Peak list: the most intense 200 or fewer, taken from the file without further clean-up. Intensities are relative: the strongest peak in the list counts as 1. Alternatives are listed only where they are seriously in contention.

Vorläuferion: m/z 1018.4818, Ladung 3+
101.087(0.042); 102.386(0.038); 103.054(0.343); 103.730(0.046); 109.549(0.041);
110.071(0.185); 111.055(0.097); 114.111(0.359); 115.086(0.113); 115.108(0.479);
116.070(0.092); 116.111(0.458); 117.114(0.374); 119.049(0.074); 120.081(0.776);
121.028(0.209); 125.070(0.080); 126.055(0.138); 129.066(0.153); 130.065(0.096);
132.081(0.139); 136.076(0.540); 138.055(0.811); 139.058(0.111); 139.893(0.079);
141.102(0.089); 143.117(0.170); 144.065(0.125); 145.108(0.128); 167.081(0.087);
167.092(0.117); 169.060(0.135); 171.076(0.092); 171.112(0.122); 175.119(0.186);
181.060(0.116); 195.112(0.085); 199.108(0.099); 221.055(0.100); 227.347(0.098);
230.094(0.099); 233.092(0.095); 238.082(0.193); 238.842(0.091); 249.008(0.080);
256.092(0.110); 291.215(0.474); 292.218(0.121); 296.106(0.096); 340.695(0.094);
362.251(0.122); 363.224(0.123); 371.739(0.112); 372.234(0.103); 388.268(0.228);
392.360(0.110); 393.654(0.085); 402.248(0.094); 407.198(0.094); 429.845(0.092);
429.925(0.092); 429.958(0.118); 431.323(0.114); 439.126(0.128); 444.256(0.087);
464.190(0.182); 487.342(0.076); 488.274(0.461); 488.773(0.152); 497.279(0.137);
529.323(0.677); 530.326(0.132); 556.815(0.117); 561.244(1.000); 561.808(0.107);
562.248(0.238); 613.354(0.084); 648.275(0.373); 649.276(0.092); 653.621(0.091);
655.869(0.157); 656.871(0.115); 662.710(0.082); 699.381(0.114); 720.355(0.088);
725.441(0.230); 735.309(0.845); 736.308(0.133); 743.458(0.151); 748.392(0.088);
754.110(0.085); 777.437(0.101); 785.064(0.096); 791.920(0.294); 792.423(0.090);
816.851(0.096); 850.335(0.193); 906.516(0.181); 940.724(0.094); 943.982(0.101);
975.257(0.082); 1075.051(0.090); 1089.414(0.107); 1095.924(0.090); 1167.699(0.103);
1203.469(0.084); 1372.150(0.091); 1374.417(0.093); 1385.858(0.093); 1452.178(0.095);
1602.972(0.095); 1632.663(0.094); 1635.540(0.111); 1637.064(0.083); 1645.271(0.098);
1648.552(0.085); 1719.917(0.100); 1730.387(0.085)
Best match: (itraq4)-RLDLTYSFLGSQGIGQC(cam)YDSSPC(cam)ER (0.99)
Calculated mass: 3052.4141 Da | Intensity explained: 50% | Backbone bonds with an ion: 13 of 24 | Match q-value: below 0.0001 | Source protein: Basement membrane-specific heparan sulfate proteoglycan core protein (HSPG2, P98160) | Residues: 4086-4110 | Taxon: Homo sapiens | Residues the ladder does not order: R1-D3, L4-T5, F8-G10, Q12-G13, I14-Y18, C23-E24
Fragment annotation: reporter 114.111; reporter 115.108; reporter 116.111; reporter 117.114; immonium F 120.081; immonium Y 136.076; LG-CO internal 143.117; whole tag 145.108; LG internal 171.112; y1 175.119; b5-H2O++ 363.224; b5++ 372.234; C(cam)YD internal 439.126; y3 464.190; b7-H2O++ 488.274; b7-H2O++ iso1 488.773; b7++ 497.279; b3 529.323; b3 iso1 530.326; y4 561.244; b8-H2O++ 561.808; y4 iso1 562.248; y5 648.275; y5 iso1 649.276; b10++ 655.869; b11++ 699.381; b5-H2O 725.441; y6 735.309; y6 iso1 736.308; b5 743.458; b13++ 791.920; b13++ iso1 792.423; y7 850.335; b6 906.516

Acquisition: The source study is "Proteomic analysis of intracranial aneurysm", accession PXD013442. The sample derives from Homo sapiens. Conditions of this sample: material: brain vessel tissue; groups in itraq mix: control and three intracranial aneurysm subgroups (pooled). enzyme=trypsin. Fragmentation: HCD; instrument: LTQ Orbitrap.